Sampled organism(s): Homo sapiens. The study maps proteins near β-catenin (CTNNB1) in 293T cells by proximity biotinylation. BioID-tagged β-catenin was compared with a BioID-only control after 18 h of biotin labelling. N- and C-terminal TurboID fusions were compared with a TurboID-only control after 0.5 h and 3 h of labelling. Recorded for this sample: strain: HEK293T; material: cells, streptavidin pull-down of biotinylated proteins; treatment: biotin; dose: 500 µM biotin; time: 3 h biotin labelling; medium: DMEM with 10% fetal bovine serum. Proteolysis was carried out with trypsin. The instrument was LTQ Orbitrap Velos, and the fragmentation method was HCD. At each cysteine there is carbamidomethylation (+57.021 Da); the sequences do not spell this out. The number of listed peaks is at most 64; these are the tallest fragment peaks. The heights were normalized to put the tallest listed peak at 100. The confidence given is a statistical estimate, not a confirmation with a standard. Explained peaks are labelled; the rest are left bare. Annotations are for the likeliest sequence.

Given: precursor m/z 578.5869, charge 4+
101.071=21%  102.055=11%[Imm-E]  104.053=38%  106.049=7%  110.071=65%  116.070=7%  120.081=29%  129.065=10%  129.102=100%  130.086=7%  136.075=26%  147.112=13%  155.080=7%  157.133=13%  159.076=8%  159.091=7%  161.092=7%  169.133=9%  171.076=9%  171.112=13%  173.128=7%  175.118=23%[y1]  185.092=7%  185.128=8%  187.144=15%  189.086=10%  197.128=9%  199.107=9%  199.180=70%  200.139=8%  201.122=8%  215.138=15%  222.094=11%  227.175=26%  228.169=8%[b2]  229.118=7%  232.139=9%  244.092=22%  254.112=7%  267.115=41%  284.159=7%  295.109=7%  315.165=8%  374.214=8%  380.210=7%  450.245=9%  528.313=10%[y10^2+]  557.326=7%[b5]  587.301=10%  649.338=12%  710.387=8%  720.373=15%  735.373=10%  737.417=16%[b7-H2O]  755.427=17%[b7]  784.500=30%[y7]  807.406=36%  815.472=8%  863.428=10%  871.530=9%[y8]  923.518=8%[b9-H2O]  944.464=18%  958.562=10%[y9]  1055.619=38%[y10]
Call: VKLESPTVSTLTPSSPGKLLTR
Estimated confidence: very likely, 90%
Formula: C102H179N27O33
Monoisotopic mass: 2310.3159 Da
Share of listed intensity explained: 18%
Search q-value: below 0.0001
Source protein: Pyrroline-5-carboxylate reductase 2 (PYCR2, Q96C36)
Protein positions: 290-311
Measured neutral mass: 2310.318 Da
Stretches of unproven order: V1-K2, L3-S5, P6-T7, V8-T12, P16-T21
Probably co-isolated: ILAGDVETHAEMVHSAFQAQR, charge 4, m/z 578.29; its peaks: b2 at 227.18 | y3 at 374.21 | y5 at 649.34 | y6 at 720.37 | y7 at 807.41 | y8 at 944.46